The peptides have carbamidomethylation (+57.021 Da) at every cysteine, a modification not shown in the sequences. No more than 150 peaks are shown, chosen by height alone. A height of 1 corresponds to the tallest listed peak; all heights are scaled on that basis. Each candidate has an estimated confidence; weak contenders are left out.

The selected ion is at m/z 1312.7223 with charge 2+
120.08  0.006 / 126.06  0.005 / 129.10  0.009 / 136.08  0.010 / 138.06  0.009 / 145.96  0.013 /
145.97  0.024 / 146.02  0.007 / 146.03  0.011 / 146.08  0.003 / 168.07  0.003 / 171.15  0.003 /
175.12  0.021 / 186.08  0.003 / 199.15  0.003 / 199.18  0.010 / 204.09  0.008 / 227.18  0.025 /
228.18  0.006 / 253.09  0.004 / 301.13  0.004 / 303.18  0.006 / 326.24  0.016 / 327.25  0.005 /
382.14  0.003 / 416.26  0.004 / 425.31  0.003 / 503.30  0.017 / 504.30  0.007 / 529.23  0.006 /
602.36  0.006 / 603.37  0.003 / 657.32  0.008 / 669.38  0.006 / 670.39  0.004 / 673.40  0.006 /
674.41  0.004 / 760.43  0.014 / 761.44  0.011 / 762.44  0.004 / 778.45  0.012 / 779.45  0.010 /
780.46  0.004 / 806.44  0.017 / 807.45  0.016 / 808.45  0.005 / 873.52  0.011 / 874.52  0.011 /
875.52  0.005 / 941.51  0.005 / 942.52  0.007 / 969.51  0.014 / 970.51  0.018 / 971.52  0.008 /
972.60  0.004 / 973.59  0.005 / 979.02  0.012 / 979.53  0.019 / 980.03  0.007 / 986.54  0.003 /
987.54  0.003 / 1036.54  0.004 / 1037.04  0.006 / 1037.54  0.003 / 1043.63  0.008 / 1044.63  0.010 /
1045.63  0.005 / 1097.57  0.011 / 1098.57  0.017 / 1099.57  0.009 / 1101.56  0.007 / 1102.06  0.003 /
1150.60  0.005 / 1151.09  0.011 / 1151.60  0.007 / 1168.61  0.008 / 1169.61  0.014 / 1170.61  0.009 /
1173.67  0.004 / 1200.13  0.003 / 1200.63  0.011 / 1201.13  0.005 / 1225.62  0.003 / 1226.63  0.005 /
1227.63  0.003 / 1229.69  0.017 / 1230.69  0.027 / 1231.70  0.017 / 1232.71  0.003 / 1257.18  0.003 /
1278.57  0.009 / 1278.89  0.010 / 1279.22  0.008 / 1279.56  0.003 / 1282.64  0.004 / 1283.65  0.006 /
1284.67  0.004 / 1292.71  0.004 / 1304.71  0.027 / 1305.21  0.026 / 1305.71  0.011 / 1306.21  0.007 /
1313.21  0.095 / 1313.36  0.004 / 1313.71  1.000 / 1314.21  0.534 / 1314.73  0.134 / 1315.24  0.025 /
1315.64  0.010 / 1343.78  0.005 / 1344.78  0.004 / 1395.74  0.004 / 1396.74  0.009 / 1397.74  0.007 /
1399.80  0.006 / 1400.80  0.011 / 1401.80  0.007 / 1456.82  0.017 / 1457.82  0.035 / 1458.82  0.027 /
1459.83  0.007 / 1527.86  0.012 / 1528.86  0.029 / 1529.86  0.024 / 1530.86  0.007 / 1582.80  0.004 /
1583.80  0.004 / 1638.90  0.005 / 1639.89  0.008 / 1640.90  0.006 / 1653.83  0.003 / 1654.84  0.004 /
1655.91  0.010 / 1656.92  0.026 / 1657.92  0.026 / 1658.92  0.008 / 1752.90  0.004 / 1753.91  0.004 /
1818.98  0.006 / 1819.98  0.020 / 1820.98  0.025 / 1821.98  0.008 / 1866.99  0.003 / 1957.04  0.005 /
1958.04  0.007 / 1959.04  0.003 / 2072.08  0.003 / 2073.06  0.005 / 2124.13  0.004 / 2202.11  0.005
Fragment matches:
| m/z | ion |
|---|---|
| 175.12 | y1 |
| 303.18 | y2 |
| 416.26 | y3 |
| 503.30 | y4 |
| 602.36 | y5 |
| 673.40 | y6 |
| 760.43 | y7 |
| 873.52 | y8 |
| 1043.63 | y10 |
| 1229.69 | y12 |
| 1399.80 | y14 |
| 1456.82 | y15 |
| 1527.86 | y16 |
| 1655.91 | y17 |
| 1818.98 | y18 |
| 227.18 | b2 |
| 326.24 | b3 |
| 425.31 | b4 |
| 669.38 | b6 |
| 806.44 | b7 |
| 969.51 | b8 |
| 1097.57 | b9 |
| 1168.61 | b10 |
| 1225.62 | b11 |
| 1282.64 | b12 |
| 1395.74 | b13 |
| 1638.90 | y17-NH3 |
| 1150.60 | b10-H2O |
| 199.18 | a2 |
| 778.45 | a7 |
| 941.51 | a8 |
| 382.14 | int EDH |
| 136.08 | immonium Y |
| 228.18 | b2+i |
| 327.25 | b3+i |
| 504.30 | y4+i |
| 603.37 | y5+i |
| 670.39 | b6+i |
| 674.41 | y6+i |
| 761.44 | y7+i |
| 762.44 | y7+2i |
| 779.45 | a7+i |
| 780.46 | a7+2i |
| 807.45 | b7+i |
| 808.45 | b7+2i |
| 874.52 | y8+i |
| 875.52 | y8+2i |
| 1044.63 | y10+i |
| 1045.63 | y10+2i |
| 1151.60 | b10-H2O+i |
| 1639.89 | y17-NH3+i |
| 1640.90 | y17-NH3+2i |
Leading candidate: ILVVEDHYQAGGIGEAVLSAVSLQR
How sure: very strong, 99%
Elemental formula: C116H190N32O37; Theoretical neutral mass: 2623.3970 Da; Share of listed intensity explained: 15%; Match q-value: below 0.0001; From protein: transketolase (692848, Q2F645); Neutral mass: 2623.430 Da

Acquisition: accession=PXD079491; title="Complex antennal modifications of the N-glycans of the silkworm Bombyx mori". Species: Bombyx mori. Sample conditions: extract: HILIC glycopeptide enrichment, trypsin in-solution digest. The peptides come from proteins digested with trypsin. MS2 spectra: HCD, acquired on Q Exactive HF.